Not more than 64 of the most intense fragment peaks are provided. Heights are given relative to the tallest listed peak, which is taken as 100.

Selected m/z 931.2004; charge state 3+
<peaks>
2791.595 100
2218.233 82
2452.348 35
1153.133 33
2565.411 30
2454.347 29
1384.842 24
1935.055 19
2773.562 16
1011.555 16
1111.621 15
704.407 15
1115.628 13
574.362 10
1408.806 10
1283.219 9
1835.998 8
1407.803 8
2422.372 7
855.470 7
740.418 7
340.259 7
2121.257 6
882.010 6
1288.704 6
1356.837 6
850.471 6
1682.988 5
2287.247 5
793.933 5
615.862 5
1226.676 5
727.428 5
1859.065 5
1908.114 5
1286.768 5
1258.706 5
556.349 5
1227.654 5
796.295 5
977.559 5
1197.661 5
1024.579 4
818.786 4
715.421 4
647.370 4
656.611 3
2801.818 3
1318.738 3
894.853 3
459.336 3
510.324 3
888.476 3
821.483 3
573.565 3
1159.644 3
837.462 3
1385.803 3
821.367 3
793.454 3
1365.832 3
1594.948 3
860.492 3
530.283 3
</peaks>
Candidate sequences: none found

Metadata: The origin of the sample is Homo sapiens. enzyme=trypsin. Acquired on maXis.